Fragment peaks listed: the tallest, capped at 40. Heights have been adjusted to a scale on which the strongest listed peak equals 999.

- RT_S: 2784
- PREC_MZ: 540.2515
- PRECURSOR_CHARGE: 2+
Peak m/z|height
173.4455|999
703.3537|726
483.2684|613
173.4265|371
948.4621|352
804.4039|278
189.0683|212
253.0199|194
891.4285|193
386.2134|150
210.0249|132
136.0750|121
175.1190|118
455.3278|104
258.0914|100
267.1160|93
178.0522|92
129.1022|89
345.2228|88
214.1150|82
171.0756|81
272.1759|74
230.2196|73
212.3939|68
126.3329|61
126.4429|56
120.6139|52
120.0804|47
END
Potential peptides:
#1 MGSTYGPPGGR (prob. 0.99)
Molecular formula: C45H70N14O15S; Calculated mass: 1078.4866 Da; Mass error: +1.7 ppm; Protein match: Dynein axonemal heavy chain 8 (Dnah8, Q91XQ0); Organism: Mus musculus; Neutral mass: 1078.488 Da
Matched peaks: Y immonium = 136.0750; y1+ = 175.1190; b2+ = 189.0683; b3-H2O+ = 258.0914; y4+ = 386.2134; y5+ = 483.2684; y7+ = 703.3537; y8+ = 804.4039; y9+ = 891.4285; y10+ = 948.4621

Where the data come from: The sample was sourced from Mus musculus. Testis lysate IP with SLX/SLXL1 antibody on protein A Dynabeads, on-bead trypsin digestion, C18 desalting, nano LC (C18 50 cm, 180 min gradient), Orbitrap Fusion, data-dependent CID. Sample conditions: material: testis lysate; treatment: SLX/SLXL1 antibody immunoprecipitation. The peptides come from proteins digested with trypsin. Fragmentation was carried out by HCD.